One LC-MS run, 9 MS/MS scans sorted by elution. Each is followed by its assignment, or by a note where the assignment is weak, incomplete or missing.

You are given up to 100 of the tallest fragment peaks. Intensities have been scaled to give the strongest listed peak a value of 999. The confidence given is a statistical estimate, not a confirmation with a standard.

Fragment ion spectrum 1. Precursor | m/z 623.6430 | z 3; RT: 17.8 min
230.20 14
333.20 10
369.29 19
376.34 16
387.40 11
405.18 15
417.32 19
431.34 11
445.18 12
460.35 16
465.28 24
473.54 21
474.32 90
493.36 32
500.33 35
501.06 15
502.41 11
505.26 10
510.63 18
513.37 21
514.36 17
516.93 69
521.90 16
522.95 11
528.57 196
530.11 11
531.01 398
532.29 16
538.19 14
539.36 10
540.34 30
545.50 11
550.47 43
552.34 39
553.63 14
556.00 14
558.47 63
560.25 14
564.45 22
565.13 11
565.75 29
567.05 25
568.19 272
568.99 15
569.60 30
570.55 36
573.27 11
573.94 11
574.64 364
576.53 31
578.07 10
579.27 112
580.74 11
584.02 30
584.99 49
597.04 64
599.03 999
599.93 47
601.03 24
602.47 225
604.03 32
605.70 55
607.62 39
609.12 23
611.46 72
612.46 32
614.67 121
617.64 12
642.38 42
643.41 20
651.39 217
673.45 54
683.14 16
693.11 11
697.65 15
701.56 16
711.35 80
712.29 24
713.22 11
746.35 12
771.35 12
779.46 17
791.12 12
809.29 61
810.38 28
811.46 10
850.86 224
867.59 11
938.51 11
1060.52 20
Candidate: (tmt)-NSHPPANLPTPAS(ph)TR (confidence 0.50); alternatively (tmt)-NSHPPANLPTPAST(ph)R (confidence 0.40); alternatively (tmt)-NSHPPANLPT(ph)PASTR (confidence 0.05)
Precursor neutral mass: 1867.907 Da
What each peak is for the leading candidate:
* 474.32 = b7^2
* 513.37 = y5-H3PO4
* 531.01 = b8^2
* 540.34 = a3
* 568.19 = b3
* 579.27 = b9^2
* 602.47 = y12-H3PO4^2 or y11^2
* 651.39 = y12^2
* 711.35 = y7-H3PO4 or y13-NH3^2
* 809.29 = y7
* 810.38 = y7+i

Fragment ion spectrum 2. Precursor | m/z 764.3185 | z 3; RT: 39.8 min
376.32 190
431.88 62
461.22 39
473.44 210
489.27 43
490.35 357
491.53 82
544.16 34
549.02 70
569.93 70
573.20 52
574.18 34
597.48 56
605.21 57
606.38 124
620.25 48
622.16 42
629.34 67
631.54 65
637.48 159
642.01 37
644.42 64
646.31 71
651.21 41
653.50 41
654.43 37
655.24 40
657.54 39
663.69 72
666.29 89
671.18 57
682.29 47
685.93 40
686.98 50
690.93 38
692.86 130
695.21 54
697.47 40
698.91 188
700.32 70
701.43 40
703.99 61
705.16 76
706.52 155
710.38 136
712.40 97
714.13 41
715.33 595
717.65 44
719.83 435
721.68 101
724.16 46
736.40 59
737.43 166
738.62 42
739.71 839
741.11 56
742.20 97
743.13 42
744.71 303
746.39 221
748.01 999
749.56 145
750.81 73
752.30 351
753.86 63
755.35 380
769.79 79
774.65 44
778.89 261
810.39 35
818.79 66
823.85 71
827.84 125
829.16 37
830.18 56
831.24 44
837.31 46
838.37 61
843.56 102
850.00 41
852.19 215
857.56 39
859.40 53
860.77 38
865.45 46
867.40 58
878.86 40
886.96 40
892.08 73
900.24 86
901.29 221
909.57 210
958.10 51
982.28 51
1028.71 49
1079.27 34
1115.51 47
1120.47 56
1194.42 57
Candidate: (tmt)-VEM(ox)YS(ph)GSDDDDDFNK(tmt) (confidence 0.55); alternatively (tmt)-VEM(ox)YSGS(ph)DDDDDFNK(tmt) (confidence 0.40)
Precursor neutral mass: 2289.934 Da
What each peak is for the leading candidate:
* 376.32 = y1
* 473.44 = y2-NH3
* 490.35 = y2
* 606.38 = b9-H3PO4^2
* 637.48 = y3
* 721.68 = b11-H3PO4^2
* 752.30 = y4
* 778.89 = b12-H3PO4^2
* 827.84 = b12^2
* 867.40 = y5
* 901.29 = b13^2
* 909.57 = b14-H3PO4^2
* 1194.42 = b8

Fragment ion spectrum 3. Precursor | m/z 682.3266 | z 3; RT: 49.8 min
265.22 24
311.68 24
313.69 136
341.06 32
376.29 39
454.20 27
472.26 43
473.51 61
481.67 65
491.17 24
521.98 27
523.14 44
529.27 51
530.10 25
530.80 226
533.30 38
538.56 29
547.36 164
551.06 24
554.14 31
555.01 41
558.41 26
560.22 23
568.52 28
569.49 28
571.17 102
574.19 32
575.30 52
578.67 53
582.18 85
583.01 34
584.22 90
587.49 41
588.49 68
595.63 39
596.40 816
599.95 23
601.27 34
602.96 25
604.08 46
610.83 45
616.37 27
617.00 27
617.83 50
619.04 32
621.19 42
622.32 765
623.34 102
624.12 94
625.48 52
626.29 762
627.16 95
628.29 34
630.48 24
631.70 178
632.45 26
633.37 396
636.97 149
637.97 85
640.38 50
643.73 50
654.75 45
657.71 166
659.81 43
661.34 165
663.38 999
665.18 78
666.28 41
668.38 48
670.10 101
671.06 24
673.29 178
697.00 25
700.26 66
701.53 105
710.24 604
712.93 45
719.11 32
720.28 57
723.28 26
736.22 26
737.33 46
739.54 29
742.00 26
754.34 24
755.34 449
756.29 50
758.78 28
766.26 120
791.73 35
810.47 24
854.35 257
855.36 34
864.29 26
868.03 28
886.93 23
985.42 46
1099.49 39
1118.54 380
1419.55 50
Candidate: (tmt)-SHS(ph)VPENMVEPPLSGR (confidence 0.80); alternatively (tmt)-S(ph)HSVPENMVEPPLSGR (confidence 0.20)
Precursor neutral mass: 2043.958 Da
What each peak is for the leading candidate:
* 313.69 = y6^2
* 454.20 = b2
* 481.67 = b7-H3PO4^2
* 523.14 = b3-H3PO4
* 529.27 = y5
* 530.80 = b7^2
* 547.36 = b8-H3PO4^2
* 596.40 = b8^2
* 621.19 = b3
* 622.32 = b4-H3PO4
* 623.34 = b4-H3PO4+i
* 626.29 = y6
* 627.16 = y6+i
* 636.97 = b9-H2O^2
* 661.34 = b10-H3PO4^2
* 663.38 = y12^2
* 701.53 = b10-H2O^2
* 710.24 = b10^2
* 712.93 = y13^2
* 720.28 = b4
* 737.33 = y7-H2O
* 755.34 = y7
* 756.29 = y7+i
* 854.35 = y8
* 855.36 = y8+i
* 886.93 = b15-H3PO4^2
* 985.42 = y9
* 1099.49 = y10
* 1419.55 = b10

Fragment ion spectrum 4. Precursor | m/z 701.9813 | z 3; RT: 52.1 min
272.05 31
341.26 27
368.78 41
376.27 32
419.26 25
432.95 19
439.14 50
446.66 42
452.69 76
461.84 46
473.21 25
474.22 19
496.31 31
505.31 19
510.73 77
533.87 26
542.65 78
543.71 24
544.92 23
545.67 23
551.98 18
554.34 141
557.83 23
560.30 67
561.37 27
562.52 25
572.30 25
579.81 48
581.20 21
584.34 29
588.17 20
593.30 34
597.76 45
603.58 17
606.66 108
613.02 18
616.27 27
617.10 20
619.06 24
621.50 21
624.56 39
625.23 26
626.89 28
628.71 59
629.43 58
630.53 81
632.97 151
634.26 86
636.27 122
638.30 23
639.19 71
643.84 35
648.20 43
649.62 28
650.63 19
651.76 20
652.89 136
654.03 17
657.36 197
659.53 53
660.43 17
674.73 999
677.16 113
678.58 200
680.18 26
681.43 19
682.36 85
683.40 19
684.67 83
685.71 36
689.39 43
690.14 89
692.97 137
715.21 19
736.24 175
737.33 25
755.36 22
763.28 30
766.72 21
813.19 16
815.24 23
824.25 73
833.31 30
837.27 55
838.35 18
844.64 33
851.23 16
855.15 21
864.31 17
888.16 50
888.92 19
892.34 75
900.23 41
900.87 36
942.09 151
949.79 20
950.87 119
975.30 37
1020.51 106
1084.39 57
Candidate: (tmt)-T(ph)PSSPLQSC(cam)TPSLS(ph)PR (confidence 0.60); alternatively (tmt)-TPSS(ph)PLQSC(cam)TPSLS(ph)PR (confidence 0.20); alternatively (tmt)-TPS(ph)SPLQSC(cam)TPSLS(ph)PR (confidence 0.10)
Precursor neutral mass: 2102.922 Da
What each peak is for the leading candidate:
* 272.05 = y2
* 439.14 = y3
* 542.65 = y9^2
* 554.34 = b8^2
* 584.34 = b4-H3PO4
* 606.66 = y10^2
* 634.26 = b9^2
* 636.27 = b10-H3PO4^2
* 638.30 = y6-H3PO4
* 639.19 = y5
* 682.36 = b4
* 683.40 = b4+i
* 684.67 = b10^2 or b11-H3PO4^2
* 736.24 = y6
* 737.33 = y6+i
* 755.36 = y13^2
* 837.27 = y7
* 838.35 = y7+i
* 892.34 = b6
* 1020.51 = b7
* 1084.39 = y9

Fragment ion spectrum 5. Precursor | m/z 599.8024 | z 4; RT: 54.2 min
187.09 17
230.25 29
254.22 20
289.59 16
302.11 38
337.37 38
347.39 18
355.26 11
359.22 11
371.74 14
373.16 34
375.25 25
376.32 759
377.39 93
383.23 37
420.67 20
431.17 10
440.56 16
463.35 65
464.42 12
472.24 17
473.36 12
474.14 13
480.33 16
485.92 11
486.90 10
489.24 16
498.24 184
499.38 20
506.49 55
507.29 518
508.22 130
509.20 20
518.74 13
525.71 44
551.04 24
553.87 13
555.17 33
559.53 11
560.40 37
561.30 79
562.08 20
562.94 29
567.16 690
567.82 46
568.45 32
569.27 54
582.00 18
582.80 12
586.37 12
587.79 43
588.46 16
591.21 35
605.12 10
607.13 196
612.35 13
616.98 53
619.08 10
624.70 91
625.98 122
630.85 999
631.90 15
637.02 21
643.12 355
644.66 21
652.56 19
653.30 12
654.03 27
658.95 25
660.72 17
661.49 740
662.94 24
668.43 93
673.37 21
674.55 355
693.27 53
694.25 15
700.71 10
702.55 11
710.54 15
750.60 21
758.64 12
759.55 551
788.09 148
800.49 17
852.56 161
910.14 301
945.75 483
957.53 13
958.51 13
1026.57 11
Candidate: (tmt)-EERS(ph)PQTLAPVGEDAMK(tmt) (confidence 0.90); alternatively (tmt)-EERSPQT(ph)LAPVGEDAMK(tmt) (confidence 0.05)
Modifications: a TMT 6/10/11-plex tag on the N-terminus, phosphorylation on S4 and a TMT 6/10/11-plex tag on K17
Precursor error: -2.3 ppm
Precursor neutral mass: 2395.180 Da
What each peak is for the leading candidate:
* 254.22 = y2^2
* 376.32 = y1
* 377.39 = y1+i
* 507.29 = y2
* 508.22 = y2+i
* 561.30 = y3-NH3
* 569.27 = b7^2
* 625.98 = b8^2
* 661.49 = b9^2
* 693.27 = y4
* 694.25 = y4+i
* 759.55 = b11^2
* 788.09 = b12^2
* 852.56 = b13^2
* 910.14 = b14^2
* 945.75 = b15^2

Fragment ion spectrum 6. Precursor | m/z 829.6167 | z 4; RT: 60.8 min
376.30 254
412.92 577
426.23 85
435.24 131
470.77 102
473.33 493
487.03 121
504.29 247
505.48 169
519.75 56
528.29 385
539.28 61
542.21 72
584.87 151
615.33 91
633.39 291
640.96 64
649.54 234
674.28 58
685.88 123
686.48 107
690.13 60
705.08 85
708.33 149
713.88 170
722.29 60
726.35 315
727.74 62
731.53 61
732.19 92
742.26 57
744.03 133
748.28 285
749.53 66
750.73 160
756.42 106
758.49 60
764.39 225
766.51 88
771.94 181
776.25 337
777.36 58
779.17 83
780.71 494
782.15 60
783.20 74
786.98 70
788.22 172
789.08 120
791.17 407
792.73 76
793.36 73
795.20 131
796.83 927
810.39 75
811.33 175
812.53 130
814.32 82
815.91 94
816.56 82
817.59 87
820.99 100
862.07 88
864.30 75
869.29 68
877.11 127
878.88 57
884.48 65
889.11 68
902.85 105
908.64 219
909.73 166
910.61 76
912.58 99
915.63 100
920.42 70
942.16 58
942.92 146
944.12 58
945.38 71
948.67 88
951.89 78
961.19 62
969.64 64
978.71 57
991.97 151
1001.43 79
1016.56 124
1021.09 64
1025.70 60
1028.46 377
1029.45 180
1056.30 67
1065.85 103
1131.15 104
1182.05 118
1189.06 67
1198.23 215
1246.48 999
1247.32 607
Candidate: (tmt)-TAHNSEADLEES(ph)FNEHELEPSS(ph)PK(tmt) (confidence 0.85); alternatively (tmt)-TAHNSEADLEES(ph)FNEHELEPS(ph)SPK(tmt) (confidence 0.10)
Modifications: a TMT 6/10/11-plex tag on the N-terminus, phosphorylation on S12, phosphorylation on S22 and a TMT 6/10/11-plex tag on K24
Precursor error: -1.4 ppm
Precursor neutral mass: 3314.438 Da
What each peak is for the leading candidate:
* 376.30 = y1
* 412.92 = y5^2
* 435.24 = b6^2
* 470.77 = b7^2
* 473.33 = y2
* 528.29 = b8^2
* 539.28 = b3
* 584.87 = b9^2
* 649.54 = b10^2
* 713.88 = b11^2
* 726.35 = y5-H3PO4
* 816.56 = y18^3
* 862.07 = y12^2 or b13-H2O^2
* 869.29 = b6
* 878.88 = b14-H3PO4^2
* 945.38 = y13^2
* 961.19 = y14-H3PO4^2
* 1025.70 = y15-H3PO4^2
* 1131.15 = y16^2
* 1182.05 = b18^2
* 1246.48 = b19^2

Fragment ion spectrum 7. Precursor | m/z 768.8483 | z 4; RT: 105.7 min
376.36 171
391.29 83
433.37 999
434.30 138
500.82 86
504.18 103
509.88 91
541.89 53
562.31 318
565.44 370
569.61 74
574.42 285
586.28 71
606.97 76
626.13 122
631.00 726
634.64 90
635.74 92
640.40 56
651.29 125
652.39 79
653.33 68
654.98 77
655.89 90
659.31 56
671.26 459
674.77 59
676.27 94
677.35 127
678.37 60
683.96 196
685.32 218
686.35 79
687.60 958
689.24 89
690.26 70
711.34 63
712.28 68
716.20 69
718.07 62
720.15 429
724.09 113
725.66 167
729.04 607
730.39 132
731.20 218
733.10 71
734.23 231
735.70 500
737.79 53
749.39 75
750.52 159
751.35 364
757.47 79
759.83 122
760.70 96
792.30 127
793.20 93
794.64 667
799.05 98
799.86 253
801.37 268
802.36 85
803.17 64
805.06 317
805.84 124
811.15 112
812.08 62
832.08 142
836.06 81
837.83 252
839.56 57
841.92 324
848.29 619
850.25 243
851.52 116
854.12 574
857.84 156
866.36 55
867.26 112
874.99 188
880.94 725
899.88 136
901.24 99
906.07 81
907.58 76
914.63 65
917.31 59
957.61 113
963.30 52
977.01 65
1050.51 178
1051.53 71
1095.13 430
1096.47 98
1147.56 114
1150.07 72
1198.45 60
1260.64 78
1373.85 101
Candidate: (tmt)-VSSDALDTELLTMTDMM(ox)S(ph)EDEGK(tmt) (confidence 0.75); alternatively (tmt)-VSSDALDTELLTMTDM(ox)MS(ph)EDEGK(tmt) (confidence 0.25)
Precursor neutral mass: 3071.364 Da
What each peak is for the leading candidate:
* 376.36 = y1
* 433.37 = y2
* 434.30 = y2+i
* 562.31 = y3
* 631.00 = b10^2
* 659.31 = y4-H2O
* 671.26 = b5-H2O
* 677.35 = y4
* 683.96 = y9^2
* 687.60 = b11^2
* 689.24 = b5
* 729.04 = b12-H2O^2
* 794.64 = b13-H2O^2
* 799.86 = y11^2
* 801.37 = y12-H3PO4^2
* 850.25 = y12^2
* 854.12 = b14^2
* 857.84 = y13-H3PO4^2
* 914.63 = y14-H3PO4^2
* 917.31 = b7
* 977.01 = b16^2
* 1050.51 = b17^2
* 1147.56 = b9
* 1198.45 = b19^2
* 1260.64 = b10
* 1373.85 = b11

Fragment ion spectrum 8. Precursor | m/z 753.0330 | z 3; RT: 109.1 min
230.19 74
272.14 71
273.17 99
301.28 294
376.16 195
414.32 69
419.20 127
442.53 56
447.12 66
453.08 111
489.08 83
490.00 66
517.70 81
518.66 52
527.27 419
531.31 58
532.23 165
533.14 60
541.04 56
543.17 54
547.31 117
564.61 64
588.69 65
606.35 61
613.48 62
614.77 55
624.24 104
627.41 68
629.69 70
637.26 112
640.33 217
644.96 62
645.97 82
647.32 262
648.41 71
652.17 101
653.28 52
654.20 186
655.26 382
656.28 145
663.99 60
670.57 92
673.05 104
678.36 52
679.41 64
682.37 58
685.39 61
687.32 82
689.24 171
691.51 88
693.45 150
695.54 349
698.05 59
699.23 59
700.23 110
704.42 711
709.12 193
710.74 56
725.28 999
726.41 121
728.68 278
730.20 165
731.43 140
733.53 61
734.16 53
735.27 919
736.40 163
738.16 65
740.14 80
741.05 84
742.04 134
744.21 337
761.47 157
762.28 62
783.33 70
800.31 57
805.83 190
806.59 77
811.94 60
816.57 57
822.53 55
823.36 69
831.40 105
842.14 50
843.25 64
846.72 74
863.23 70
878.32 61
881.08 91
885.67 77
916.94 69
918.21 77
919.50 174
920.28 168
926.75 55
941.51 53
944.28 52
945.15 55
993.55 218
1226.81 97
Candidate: (tmt)-IEESIT(ph)EDLSLADLM(ox)PR (confidence 0.35); alternatively (tmt)-IEES(ph)ITEDLSLADLM(ox)PR (confidence 0.30); alternatively (tmt)-IEESITEDLS(ph)LADLM(ox)PR (confidence 0.25)
Precursor neutral mass: 2256.077 Da
What each peak is for the leading candidate:
* 272.14 = y2
* 419.20 = y3
* 532.23 = y4
* 533.14 = y4+i
* 647.32 = y5
* 648.41 = y5+i
* 670.57 = b9^2
* 728.68 = y12^2
* 761.47 = b11-H2O^2
* 805.83 = b12^2
* 831.40 = y7

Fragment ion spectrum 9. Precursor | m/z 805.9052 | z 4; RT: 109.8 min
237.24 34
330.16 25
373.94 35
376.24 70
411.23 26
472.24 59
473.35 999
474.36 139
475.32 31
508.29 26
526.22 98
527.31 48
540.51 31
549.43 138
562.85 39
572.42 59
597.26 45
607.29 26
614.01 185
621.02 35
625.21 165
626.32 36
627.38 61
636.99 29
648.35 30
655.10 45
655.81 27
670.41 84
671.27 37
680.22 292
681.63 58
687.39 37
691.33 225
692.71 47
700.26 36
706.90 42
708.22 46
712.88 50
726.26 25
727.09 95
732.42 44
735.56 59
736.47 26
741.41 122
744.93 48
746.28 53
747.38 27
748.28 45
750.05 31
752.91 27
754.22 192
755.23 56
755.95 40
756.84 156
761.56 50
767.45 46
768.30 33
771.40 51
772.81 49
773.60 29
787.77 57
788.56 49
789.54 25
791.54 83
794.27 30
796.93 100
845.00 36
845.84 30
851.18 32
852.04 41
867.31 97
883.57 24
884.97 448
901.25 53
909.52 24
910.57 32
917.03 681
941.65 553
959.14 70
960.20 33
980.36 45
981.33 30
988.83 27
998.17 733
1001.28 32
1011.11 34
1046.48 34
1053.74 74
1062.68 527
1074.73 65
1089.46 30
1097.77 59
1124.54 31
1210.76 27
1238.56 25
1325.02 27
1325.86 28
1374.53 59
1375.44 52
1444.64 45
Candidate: (tmt)-SS(ph)PVPEM(ox)LEESQELLEPVVDDVPK(tmt) (confidence 0.85); alternatively (tmt)-S(ph)SPVPEM(ox)LEESQELLEPVVDDVPK(tmt) (confidence 0.10)
Modifications: a TMT 6/10/11-plex tag on the N-terminus, phosphorylation on S2, oxidation on M7 and a TMT 6/10/11-plex tag on K24
Precursor error: +0.0 ppm
Precursor neutral mass: 3219.592 Da
What each peak is for the leading candidate:
* 376.24 = y1
* 473.35 = y2
* 474.36 = y2+i
* 549.43 = y8^2
* 572.42 = y3
* 614.01 = y9^2
* 670.41 = y4-NH3 or y10^2
* 680.22 = b4
* 687.39 = y4
* 727.09 = y11^2
* 791.54 = y12^2
* 884.97 = b13^2
* 941.65 = b14^2
* 998.17 = b15^2
* 1062.68 = b16^2
* 1097.77 = y8

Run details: The sample originates from Homo sapiens. Digestion protease: trypsin. Fragment spectra were generated by CID and measured on Orbitrap Fusion Lumos. Low-resolution MS/MS; allow 0.5 m/z on fragment masses.